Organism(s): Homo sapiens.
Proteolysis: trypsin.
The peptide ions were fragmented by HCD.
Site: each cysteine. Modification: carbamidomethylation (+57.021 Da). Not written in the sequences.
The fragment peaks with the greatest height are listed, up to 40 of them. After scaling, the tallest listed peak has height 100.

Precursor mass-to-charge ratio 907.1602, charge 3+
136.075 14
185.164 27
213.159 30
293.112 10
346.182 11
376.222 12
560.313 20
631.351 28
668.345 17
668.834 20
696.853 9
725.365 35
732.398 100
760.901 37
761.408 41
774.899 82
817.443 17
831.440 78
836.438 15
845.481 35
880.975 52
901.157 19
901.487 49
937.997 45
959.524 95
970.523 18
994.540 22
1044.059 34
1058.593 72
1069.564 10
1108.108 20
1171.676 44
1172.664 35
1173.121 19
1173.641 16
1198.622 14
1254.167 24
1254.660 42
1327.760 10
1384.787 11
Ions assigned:
- 346.182: y3 +GNR
- 560.313: y5 +TL
- 631.351: y6 +A
- 732.398: y7 +T
- 845.481: y8 +I
- 959.524: y9 +N
- 1058.593: y10 +V
- 1171.676: y11 +I
- 1327.760: y13 +GV
- 1384.787: y14 +G
- 970.523: y18++
- 1044.059: y19++ +F
- 1108.108: y20++ +K
- 1254.167: y22++ +YE
- 836.438: y22+++
- 213.159: b2 +VL
- 376.222: b3 +Y
- 1198.622: b9
- 668.345: b10++ +H
- 696.853: b11++ +G
- 725.365: b12++ +G
- 774.899: b13++ +V
- 831.440: b14++ +I
- 880.975: b15++ +V
- 937.997: b16++ +N
- 994.540: b17++ +I
- 185.164: a2
- 901.157: prec-H2O+++
- 901.487: prec-NH3+++
- 293.112: int(YE)
- 136.075: imm Y
- 1254.660: y22++ isotope
Top candidate: VLYEKFFRDHGGVIVNITATLGNR
Chance of being right: 99%
Next best: none found
Molecular formula: C124H195N35O34
Share of listed intensity explained: 85%
Bond coverage: 17 of 23
Order not fixed by the main ion series: V1-L2, F7-D9, T20-L21, G22-R24